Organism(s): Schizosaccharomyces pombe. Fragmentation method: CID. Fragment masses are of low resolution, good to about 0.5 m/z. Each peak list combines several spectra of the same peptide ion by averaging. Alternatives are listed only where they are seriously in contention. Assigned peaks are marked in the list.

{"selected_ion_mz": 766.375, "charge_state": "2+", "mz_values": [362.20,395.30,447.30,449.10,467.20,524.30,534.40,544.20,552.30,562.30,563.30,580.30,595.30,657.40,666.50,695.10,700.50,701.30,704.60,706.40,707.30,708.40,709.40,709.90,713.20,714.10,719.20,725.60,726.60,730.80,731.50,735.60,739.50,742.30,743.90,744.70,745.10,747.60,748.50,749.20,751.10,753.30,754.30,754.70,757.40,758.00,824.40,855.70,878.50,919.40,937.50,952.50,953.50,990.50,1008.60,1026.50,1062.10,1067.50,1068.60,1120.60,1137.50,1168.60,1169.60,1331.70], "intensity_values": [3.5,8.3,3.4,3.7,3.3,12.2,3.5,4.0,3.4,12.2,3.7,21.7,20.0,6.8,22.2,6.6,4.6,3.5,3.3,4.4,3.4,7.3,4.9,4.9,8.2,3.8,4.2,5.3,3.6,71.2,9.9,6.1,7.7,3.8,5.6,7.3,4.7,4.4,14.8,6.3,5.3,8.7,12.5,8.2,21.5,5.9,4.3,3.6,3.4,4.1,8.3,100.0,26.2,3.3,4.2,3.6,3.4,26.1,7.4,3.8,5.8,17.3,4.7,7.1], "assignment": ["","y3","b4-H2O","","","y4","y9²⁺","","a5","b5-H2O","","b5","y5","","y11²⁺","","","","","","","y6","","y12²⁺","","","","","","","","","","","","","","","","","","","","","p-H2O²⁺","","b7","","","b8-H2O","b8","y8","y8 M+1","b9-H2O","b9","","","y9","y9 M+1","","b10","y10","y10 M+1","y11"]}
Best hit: ISYTDPFLAEGYR (confidence 99%)
Elemental formula: C71H102N16O22
Matched intensity: 56%
Bond coverage: 9 of 12
From protein: Syntaxin ufe1 (ufe1, O94531)
Residues: 27-39